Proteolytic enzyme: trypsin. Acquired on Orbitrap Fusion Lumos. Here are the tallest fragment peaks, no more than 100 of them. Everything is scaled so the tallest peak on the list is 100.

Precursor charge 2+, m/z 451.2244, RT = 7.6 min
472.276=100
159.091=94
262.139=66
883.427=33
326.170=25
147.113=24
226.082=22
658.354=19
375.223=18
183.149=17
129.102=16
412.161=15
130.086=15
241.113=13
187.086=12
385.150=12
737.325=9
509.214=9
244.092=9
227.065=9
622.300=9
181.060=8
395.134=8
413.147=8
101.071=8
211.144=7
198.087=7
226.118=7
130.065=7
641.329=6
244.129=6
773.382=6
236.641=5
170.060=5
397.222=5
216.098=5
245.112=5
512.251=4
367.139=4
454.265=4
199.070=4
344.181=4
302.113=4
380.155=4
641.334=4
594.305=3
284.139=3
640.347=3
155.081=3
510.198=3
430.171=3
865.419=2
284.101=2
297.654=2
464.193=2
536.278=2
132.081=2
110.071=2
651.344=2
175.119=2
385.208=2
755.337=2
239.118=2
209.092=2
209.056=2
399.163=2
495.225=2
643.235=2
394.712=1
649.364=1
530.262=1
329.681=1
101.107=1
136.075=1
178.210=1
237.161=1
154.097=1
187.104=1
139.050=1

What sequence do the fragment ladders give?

The precursor has m/z 451.2244 and charge 2+, which gives a neutral mass of 900.434 Da.

In the y series, reading runs from the C-terminus and begins at water plus a proton (19.018):
y1 147.113: +128.095 = K
y2 262.139: +115.026 = D
y3 375.223: +113.084 = L/I
y4 472.276: +97.053 = P
y5 658.354: +186.078 = W
End of the y ladder to MH+: 243.09 = a gap, perhaps D + Q, or E + N, or G + W

Start at 1.007 (a proton) and follow the b series from the N-terminus:
b2 244.092: +243.085 = a gap, perhaps D + Q, or E + N, or G + W
b3 430.171: +186.079 = W
b ion 755.337: +325.166 = an unresolved gap
From the last b ion to the whole peptide (MH+ - H2O): 128.09 = K

So far the sequence reads {243.085}WPLDK, with masses in place of the unread parts. Mass does not tell L from I, so L stands for either.

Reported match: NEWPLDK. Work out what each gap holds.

The gap of 243.085 is NE, calculated 243.086.
Total: 900.434 Da calculated, 900.434 Da from the precursor.

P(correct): 90%
Next best: ENWPLDK (prob. 10%)
Fragment annotation for the first candidate:
immonium K: 101.107
y1-H2O: 129.102
y1-NH3: 130.086
y1: 147.113
immonium W: 159.091
int(PL-CO): 183.149
int(PL): 211.144
a2: 216.098
b2-H2O: 226.082
b2-NH3: 227.065
y4²⁺: 236.641
b2: 244.092
y2-H2O: 244.129
y2-NH3: 245.112
y2: 262.139
int(WP): 284.139
int(PLD): 326.170
y5²⁺: 329.681
y3: 375.223
int(WPL): 397.222
b3-H2O: 412.161
b3-NH3: 413.147
b3: 430.171
y4-H2O: 454.265
y4: 472.276
b4-H2O: 509.214
b4-NH3: 510.198
int(WPLD): 512.251
b5-H2O: 622.300
y5-H2O: 640.347
y5-NH3: 641.329
y5: 658.354
b6-H2O: 737.325
b6: 755.337